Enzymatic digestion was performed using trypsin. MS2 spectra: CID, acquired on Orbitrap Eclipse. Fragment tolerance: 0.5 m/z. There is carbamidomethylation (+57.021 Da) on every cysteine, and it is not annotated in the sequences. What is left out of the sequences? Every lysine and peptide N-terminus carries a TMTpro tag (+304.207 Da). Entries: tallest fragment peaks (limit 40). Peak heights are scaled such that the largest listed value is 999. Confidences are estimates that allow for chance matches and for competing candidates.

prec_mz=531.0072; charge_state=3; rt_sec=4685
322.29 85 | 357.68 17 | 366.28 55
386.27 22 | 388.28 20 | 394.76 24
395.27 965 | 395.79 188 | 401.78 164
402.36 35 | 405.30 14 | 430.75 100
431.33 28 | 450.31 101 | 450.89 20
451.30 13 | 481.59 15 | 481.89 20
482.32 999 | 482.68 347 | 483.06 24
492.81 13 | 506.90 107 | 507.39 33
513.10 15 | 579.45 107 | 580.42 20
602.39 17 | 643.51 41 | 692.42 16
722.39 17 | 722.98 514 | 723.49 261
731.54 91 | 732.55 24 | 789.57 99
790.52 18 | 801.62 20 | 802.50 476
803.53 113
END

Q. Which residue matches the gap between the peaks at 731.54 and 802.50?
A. Subtraction gives 70.96, which matches the residue mass of alanine (A) (71.04).

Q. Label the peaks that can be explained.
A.
- y2, 579.45
- y4, 789.57
- y4 2+, 395.27
- y5 2+, 430.75
- b4, 731.54
- b4 2+, 366.28
- b5, 802.50
- b5 2+, 401.78
- b6 2+, 450.31
- b7 2+, 506.90
- b8 2+, 722.98
- y2 isotope, 580.42
- b4 isotope, 732.55
- y4 isotope, 790.52
- b5 isotope, 803.53

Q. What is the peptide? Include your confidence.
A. LALEAPLKQ
Match confidence: high, 99%
Other contenders: nothing close

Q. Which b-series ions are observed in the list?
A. b4, b5, b6, b7 and b8.

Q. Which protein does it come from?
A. Chaperonin GroEL (groL, A0ABY3WTB7), residues 442 to 450; the same sequence is also encoded elsewhere (other genes: 1).

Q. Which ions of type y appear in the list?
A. y2, y4 and y5.